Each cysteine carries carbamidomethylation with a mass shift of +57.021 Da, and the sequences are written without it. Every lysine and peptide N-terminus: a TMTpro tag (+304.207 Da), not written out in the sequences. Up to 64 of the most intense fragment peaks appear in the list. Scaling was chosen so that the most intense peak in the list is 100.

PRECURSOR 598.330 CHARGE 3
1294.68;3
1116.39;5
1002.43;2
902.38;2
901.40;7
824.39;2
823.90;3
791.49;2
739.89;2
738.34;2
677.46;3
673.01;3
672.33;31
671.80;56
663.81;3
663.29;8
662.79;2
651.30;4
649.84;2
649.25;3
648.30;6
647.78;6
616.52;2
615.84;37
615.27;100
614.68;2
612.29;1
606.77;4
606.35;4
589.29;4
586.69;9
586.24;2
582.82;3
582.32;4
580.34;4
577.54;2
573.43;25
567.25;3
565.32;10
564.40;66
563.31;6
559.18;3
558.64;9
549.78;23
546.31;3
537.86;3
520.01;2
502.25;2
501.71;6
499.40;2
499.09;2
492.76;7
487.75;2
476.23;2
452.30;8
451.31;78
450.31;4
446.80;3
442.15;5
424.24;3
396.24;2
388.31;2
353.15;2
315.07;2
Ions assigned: 451.31 is y1 +K, 564.40 is y2 +L, 677.46 is y3 +L, 791.49 is y4 +N, 396.24 is y4++, 446.80 is y5++ +T, 580.34 is b2 +CD, 651.30 is b3 +A, 738.34 is b4 +S, 901.40 is b5 +Y, 1002.43 is b6 +T, 501.71 is b6++, 1116.39 is b7 +N, 558.64 is b7++, 615.27 is b8++ +L, 671.80 is b9++ +L, 442.15 is b5-H2O++, 492.76 is b6-H2O++, 549.78 is b7-H2O++, 606.35 is b8-H2O++, 662.79 is b9-H2O++, 452.30 is y1 M+1, 565.32 is y2 M+1, 902.38 is b5 M+1
Ranking:
* CDASYTNLLK, probability 99%
Molecular formula: C66[13C]14H131N15[15N]4O24S | Share of listed intensity explained: 67% | Bond coverage: 8 of 9 | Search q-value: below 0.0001 | Organism: Streptomyces formicae | Order not shown by the fragments: C1-D2

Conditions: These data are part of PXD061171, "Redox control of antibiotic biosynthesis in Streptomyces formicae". Sample origin: Streptomyces formicae. Peptides were generated by digestion with trypsin. Acquired on Orbitrap Eclipse with CID. MS2 resolution: low (0.5 m/z tolerance).